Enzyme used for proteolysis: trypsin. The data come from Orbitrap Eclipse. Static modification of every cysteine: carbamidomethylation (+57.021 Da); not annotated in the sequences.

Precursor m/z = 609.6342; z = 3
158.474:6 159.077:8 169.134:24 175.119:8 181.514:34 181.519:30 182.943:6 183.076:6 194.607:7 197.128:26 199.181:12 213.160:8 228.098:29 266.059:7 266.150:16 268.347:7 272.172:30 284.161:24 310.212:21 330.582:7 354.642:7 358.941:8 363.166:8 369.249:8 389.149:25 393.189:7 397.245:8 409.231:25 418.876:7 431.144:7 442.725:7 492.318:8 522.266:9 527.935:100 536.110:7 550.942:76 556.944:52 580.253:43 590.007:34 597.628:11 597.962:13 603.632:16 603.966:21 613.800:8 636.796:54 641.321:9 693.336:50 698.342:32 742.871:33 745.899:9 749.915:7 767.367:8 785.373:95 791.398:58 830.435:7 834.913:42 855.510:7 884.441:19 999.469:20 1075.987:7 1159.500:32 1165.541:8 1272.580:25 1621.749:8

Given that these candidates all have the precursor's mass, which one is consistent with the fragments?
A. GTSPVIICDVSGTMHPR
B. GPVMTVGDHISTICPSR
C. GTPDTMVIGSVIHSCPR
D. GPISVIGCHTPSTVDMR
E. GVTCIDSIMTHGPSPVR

A, i.e. GTSPVIICDVSGTMHPR. The b and y ion matches total 19 for A, 1 for B, 5 for C, 1 for D and 4 for E.

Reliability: high
What each peak is:
m/z 527.935: y14^3
m/z 785.373: y7
m/z 791.398: y14^2
m/z 636.796: y11^2
m/z 556.944: y15^3
m/z 693.336: y12^2
m/z 580.253: y10^2
m/z 834.913: y15^2
m/z 742.871: y13^2
m/z 698.342: y6
m/z 1159.500: y10
m/z 272.172: y2
m/z 228.098: b3-18
m/z 197.128: internal PV
m/z 389.149: internal ICD
m/z 409.231: y3
m/z 1272.580: y11
m/z 169.134: internal PV-28
m/z 284.161: internal SPV
m/z 310.212: internal PVI
m/z 603.966: precursor-17^3
m/z 999.469: y9
m/z 884.441: y8
m/z 603.632: precursor-18^3
m/z 266.150: internal SPV-18
m/z 641.321: y5
m/z 175.119: y1
m/z 213.160: internal VI
m/z 159.077: b2
m/z 767.367: y7-18
m/z 397.245: internal SPVI
m/z 393.189: y7^2
m/z 442.725: y8^2